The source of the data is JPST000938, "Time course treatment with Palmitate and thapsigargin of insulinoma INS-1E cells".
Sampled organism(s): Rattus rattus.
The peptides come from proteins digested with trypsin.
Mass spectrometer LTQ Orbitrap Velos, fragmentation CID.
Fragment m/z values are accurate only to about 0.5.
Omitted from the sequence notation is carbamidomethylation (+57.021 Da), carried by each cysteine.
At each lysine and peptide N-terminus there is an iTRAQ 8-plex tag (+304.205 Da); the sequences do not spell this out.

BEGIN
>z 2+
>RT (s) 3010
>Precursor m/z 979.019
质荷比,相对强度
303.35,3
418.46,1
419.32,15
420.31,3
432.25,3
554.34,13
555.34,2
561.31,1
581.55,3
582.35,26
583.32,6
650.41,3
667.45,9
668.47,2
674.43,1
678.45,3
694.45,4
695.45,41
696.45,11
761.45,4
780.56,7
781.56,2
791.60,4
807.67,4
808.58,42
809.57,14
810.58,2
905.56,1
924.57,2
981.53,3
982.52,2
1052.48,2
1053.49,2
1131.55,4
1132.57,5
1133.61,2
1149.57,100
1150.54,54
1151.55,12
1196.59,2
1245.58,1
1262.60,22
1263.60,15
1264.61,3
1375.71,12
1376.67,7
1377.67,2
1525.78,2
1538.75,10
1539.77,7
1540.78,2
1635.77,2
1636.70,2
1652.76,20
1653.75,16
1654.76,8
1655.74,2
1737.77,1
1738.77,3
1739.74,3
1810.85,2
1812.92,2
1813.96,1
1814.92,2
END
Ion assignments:
303.35 y(2)
432.25 y(3)
561.31 y(4)
674.43 y(5)
761.45 y(6)
924.57 y(7)
981.53 y(8)
1052.48 y(9)
1149.57 y(10)
1262.60 y(11)
1375.71 y(12)
1538.75 y(13)
419.32 b(1)
582.35 b(2)
695.45 b(3)
808.58 b(4)
905.56 b(5)
1196.59 b(8)
1525.78 b(11)
1131.55 y(10)-18
1132.57 y(10)-17
1245.58 y(11)-17
678.45 b(3)-17
791.60 b(4)-17
554.34 a(2)
667.45 a(3)
780.56 a(4)
420.31 b(1) iso1
583.32 b(2) iso1
696.45 b(3) iso1
809.57 b(4) iso1
982.52 y(8) iso1
1133.61 y(10)-17 iso1
1150.54 y(10) iso1
1263.60 y(11) iso1
1376.67 y(12) iso1
1539.77 y(13) iso1
Proposed sequence: NYLLPAGYSLEEQR - confident, 99%
Mods: only the fixed ones
Matched intensity: 81%
Cleavages seen: 12 of 13
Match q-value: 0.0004
Neutral mass: 1956.023 Da
Stretches of unproven order: Q13-R14